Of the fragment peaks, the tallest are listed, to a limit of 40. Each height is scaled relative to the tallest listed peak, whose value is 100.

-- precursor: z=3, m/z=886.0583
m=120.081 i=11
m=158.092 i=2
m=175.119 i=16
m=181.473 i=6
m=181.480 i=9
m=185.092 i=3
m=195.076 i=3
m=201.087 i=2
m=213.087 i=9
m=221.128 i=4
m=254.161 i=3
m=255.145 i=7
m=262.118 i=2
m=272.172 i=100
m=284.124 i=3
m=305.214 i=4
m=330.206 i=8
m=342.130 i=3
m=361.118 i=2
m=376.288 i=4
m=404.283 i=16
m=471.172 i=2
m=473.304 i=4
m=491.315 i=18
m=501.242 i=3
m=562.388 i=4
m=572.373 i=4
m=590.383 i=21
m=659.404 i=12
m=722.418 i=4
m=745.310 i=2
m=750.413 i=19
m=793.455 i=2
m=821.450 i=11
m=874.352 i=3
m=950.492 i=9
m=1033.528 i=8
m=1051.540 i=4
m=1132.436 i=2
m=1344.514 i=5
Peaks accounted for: y1 +R 175.119 | y2 +P 272.172 | y4 +ND 501.242 | y6 +ED 745.310 | y7 +E 874.352 | y9 +EE 1132.436 | y11 +PD 1344.514 | b1 +[+304.2071]-V 404.283 | b2 +S 491.315 | b3 +V 590.383 | b4 +C[+57.0215] 750.413 | b5 +A 821.450 | b6 +E 950.492 | b7 +T 1051.540 | y1-NH3 158.092 | y2-H2O 254.161 | y2-NH3 255.145 | b2-H2O 473.304 | b3-H2O 572.373 | b7-H2O 1033.528 | a1 376.288 | a3 562.388 | a4 722.418 | a5 793.455 | int PD-CO 185.092 | int AE 201.087 | int PD 213.087 | int FN 262.118 | int PDE 342.130 | int C[+57.0215]AE 361.118 | int PDEE 471.172 | imm F 120.081 | cleaved tag 305.214
What it could be:
1. [+304.2071]-VSVC[+57.0215]AETFNPDEEEEDNDPR (prob. 99%)
Formula: C103[13C]7H167N27[15N]2O45S | Calculated mass: 2655.1567 Da | Precursor mass error: -1.4 ppm | Intensity explained: 87% | Cleavages seen: 14 of 19 | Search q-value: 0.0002 | Protein: cAMP-dependent protein kinase type II-alpha regulatory subunit (Prkar2a, P12367) | Position in protein: 95-114 | Species: Mus musculus | Precursor neutral mass: 2655.153 Da

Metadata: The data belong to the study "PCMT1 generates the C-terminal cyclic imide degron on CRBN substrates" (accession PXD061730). Organisms in this study: Homo sapiens and Mus musculus. Recorded for this sample: run type: fraction series; material: hippocampus; tmt channels: wild type and Crbn knockout mice (4 each); fraction: 4. The digestion used trypsin. Acquisition: HCD on Orbitrap Eclipse.